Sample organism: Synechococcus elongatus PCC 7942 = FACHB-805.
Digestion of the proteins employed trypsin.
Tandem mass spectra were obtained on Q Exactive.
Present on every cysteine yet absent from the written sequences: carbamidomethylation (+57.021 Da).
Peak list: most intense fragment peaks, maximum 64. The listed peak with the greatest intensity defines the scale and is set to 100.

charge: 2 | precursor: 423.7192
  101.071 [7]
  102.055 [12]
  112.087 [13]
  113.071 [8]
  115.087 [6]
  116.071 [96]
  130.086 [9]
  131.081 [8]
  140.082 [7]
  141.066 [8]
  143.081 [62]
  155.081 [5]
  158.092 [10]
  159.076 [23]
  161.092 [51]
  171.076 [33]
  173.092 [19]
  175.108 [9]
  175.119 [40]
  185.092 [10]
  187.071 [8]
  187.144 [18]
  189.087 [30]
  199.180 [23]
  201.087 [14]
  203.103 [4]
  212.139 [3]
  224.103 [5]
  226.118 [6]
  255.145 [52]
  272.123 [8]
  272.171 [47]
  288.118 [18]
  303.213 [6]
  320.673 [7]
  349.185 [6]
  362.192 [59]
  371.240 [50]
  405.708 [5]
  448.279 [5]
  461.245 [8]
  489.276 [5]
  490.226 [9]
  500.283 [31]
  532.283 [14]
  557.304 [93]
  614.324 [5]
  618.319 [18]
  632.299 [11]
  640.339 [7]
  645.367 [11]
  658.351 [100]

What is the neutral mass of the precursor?
Subtract 1.00728 from the m/z and multiply the result by 2: 845.424 Da.

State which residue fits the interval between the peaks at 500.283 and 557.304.
Measured gap 57.021 versus residue mass 57.021: a match to glycine (G).

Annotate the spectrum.
- 102.055: E immonium
- 112.087: R-NH3 immonium
- 131.081: int. TG-CO
- 141.066: int. TG-H2O
- 158.092: y1-NH3
- 159.076: int. TG
- 161.092: a2
- 171.076: b2-H2O
- 175.108: int. TT-CO
- 175.119: y1
- 185.092: int. TT-H2O
- 187.071: int. GE
- 189.087: b2
- 203.103: int. TT
- 255.145: y2-NH3
- 272.123: b3-H2O
- 272.171: y2
- 288.118: int. TGE
- 320.673: y6-H2O^2
- 371.240: y3
- 500.283: y4
- 557.304: y5
- 640.339: y6-H2O
- 658.351: y6

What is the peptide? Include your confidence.
STTGEVPR
Confidence: confident, 99%

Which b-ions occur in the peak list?
b2.

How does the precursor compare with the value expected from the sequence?
Theory gives m/z 423.7194; the error is then -0.5 ppm.